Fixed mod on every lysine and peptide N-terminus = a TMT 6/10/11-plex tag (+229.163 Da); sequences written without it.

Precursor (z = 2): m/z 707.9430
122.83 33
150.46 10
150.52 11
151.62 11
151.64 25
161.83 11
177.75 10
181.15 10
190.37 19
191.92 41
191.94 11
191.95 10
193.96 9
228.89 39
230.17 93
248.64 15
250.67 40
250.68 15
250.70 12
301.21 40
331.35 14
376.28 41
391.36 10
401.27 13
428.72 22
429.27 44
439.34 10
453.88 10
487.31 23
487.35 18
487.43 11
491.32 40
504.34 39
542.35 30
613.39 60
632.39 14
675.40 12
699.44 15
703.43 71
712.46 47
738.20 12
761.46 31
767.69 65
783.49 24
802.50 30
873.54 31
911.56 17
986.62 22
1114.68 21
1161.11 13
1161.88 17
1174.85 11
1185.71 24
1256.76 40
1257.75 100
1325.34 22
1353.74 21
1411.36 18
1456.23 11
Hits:
1. AQLAVAQQK [0.99]
Elemental formula: C57[13C]8H113N15[15N]2O17
Calculated mass: 1413.8709 Da
Error: +0.4 ppm
Bond coverage: 8 of 8
Observed mass: 1413.871 Da
Order not fixed by the main ion series: none
Fragment matches: 230.17 = intact tag, 703.43 = y4, 613.39 = b4, 712.46 = b5, 429.27 = b2, 376.28 = y1, 301.21 = b1, 504.34 = y2, 873.54 = y6, 802.50 = y5, 542.35 = b3, 783.49 = b6, 487.31 = y2-NH3, 986.62 = y7, 1114.68 = y8, 911.56 = b7, 699.44 = parent-NH3 2+, 632.39 = y3, 401.27 = a2

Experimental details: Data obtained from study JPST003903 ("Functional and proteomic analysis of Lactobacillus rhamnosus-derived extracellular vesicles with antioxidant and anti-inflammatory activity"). Species sampled: Lacticaseibacillus rhamnosus. Recorded for this sample: strain: BS-Pro-8 (KCTC 15876BP); material: bacterial vesicles (extracellular vesicles and cell-derived vesicles, pooled); method: TMT 6-plex, nano-LC C18, Orbitrap Exploris 480; tmt channels: extracellular vesicles and cell-derived vesicles. The proteins had been digested by trypsin. For these spectra the fragmentation method was HCD.